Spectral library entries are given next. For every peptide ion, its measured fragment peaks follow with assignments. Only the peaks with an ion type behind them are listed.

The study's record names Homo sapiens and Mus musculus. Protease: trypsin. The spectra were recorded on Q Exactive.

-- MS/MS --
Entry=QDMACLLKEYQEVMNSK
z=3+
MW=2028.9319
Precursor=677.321
	147.112 349 (y1)
	175.053 163 (int. AC)
	216.097 282 (a2)
	226.081 440 (b2-H2O)
	227.065 351 (b2-NH3)
	234.144 622 (y2)
	242.185 287 (int. LK)
	244.092 683 (b2)
	288.136 280 (int. ACL)
	306.093 177 (int. MAC)
	331.160 213 (y3-NH3)
	348.186 639 (y3)
	357.122 158 (b3-H2O)
	358.105 999 (b3-NH3)
	375.131 277 (b3)
	428.156 187 (b4-H2O)
	429.142 336 (b4-NH3)
	462.199 137 (y4-NH3)
	479.227 879 (y4)
	507.739 143 (b9-H2O 2+)
	531.167 191 (b5-H2O)
	532.149 516 (b5-NH3)
	578.295 673 (y5)
	628.297 620 (y10 2+)
	644.250 389 (b6-H2O)
	645.239 277 (b6-NH3)
	671.312 560 (p-H2O 3+)
	684.843 430 (y11 2+)
	707.337 832 (y6)
	741.387 427 (y12 2+)
	757.332 434 (b7-H2O)
	758.325 176 (b7-NH3)
	784.383 161 (y13-NH3 2+)
	792.890 514 (y13 2+)
	818.368 318 (y7-NH3)
	828.411 436 (y14 2+)
	835.394 459 (y7)
	893.932 239 (y15 2+)
	998.458 790 (y8)
	1015.457 225 (b9-NH3)
	1110.480 194 (y9-NH3)
	1127.500 996 (y9)
	1255.594 484 (y10)
Estimated confidence: near certain